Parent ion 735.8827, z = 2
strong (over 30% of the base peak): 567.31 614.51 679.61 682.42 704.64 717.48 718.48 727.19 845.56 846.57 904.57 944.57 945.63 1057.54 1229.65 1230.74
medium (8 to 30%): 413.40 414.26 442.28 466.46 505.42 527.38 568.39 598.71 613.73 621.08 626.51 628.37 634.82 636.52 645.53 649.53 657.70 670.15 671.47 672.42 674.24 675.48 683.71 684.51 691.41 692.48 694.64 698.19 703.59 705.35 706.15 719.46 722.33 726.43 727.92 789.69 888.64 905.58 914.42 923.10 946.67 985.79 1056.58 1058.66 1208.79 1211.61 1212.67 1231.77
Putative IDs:
#1 IKGDIVYDTYQR (prob. 0.99)
Modifications: none
Chemical formula: C66H103N17O21
Bond coverage: 8 of 11
Observed mass: 1469.751 Da
Order not shown by the fragments: G3-D4, Y10-R12
Annotation: b4 414.26 | y3 466.46 | b5 527.38 | y4 567.31 | y4 isotope 568.39 | b6 626.51 | y11++ 679.61 | y5 682.42 | prec-H2O++ 727.19 | y6 845.56 | y6 isotope 846.57 | b8 904.57 | b8 isotope 905.58 | y7 944.57 | y7 isotope 945.63 | y8 1057.54 | y8 isotope 1058.66 | y10-H2O 1211.61 | y10 1229.65 | y10 isotope 1230.74

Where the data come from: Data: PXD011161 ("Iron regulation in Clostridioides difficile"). Derived from Clostridioides difficile 050-P50-2011. Conditions of this sample: material: cells (cytoplasmic proteome); genotype: wild type; treatment: high iron; dose: 15 µM iron; time: exponential growth phase; medium: Clostridium difficile minimal medium (CDMM). Enzyme: trypsin. MS/MS on LTQ Orbitrap Elite, fragmentation by CID. Fragment masses are of low resolution, good to about 0.5 m/z.